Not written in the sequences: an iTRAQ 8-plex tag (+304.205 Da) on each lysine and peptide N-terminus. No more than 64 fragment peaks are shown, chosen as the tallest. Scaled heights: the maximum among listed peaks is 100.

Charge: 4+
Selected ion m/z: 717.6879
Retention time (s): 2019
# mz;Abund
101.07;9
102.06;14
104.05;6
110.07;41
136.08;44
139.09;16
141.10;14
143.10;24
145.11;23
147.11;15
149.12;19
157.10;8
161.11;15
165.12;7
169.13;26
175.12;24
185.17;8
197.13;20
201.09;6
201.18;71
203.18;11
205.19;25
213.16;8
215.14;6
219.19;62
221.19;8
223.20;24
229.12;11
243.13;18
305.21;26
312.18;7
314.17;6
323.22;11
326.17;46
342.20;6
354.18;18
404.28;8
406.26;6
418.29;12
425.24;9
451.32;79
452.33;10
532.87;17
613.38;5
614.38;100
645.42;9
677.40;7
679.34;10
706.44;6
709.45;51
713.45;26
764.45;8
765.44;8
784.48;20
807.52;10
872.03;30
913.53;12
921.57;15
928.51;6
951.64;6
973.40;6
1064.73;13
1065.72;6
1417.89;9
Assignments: y1+ = 451.32, y2+ = 614.38, y3+ = 713.45, y4+ = 784.48, y5+ = 913.53, y9++ = 677.40, b1+ = 406.26, b3+ = 951.64, b4+ = 1064.73, b4++ = 532.87, b7++ = 645.42, b8+ = 1417.89, b8++ = 709.45, b10++ = 807.52, b11++ = 872.03, b12++ = 921.57, internal-LEA = 314.17, internal-PVE = 326.17, internal-EVL = 342.20, internal-PGAQ = 354.18, internal-PVEV = 425.24, imm Q = 101.07, imm E = 102.06, imm Y = 136.08, intact tag = 305.21
Interpretation: TLKLPGAQPVEVLEAVYK, 0.99
Mods: only the fixed ones
Formula: C112[13C]21H223N30[15N]3O35
Cleavages seen: 14 of 17
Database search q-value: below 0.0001
Observed mass: 2866.722 Da

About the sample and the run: The sample was prepared from Acanthochromis polyacanthus. Conditions of this sample: material: whole brain; time: juvenile, 5 weeks old; extract: protein, tryptic peptides, SCX fractionated; mixed channels: control and elevated CO2 (short-term, long-term, inter-generational) for sensitive and tolerant parental phenotypes. Protein cleavage by trypsin. MS used: Q Exactive HF.